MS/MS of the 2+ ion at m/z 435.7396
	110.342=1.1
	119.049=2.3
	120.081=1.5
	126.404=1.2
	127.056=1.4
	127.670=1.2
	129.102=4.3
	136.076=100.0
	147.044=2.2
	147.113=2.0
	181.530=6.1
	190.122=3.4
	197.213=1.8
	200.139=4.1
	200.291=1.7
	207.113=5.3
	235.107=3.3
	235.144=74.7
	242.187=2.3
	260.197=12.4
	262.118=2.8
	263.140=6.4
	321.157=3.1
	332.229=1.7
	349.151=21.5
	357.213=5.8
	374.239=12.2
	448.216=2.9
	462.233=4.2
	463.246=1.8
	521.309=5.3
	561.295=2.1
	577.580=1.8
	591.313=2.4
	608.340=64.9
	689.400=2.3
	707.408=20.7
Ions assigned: 147.113 (y1); 260.197 (y2); 374.239 (y3); 521.309 (y4); 608.340 (y5); 707.408 (y6); 263.140 (b2); 129.102 (y1-H2O); 242.187 (y2-H2O); 357.213 (y3-NH3); 591.313 (y5-NH3); 689.400 (y6-H2O); 235.144 (a2); 207.113 (internal-SF-CO); 235.107 (internal-SF); 262.118 (internal-FN); 349.151 (internal-SFN); 448.216 (internal-VSFN); 462.233 (internal-SFNL); 120.081 (imm(F)); 136.076 (imm(Y))
Potential peptides:
1) YVSFNLK	0.99
Modifications: none
Mass error: -0.1 ppm
Measured neutral mass: 869.465 Da

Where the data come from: The sample comes from Lepeophtheirus salmonis. The sample: material: cement (egg string material); time: adult female; extract: SDS-PAGE gel band at 100 kDa. The proteins were cleaved with trypsin. Fragmentation: HCD; instrument: Orbitrap Eclipse.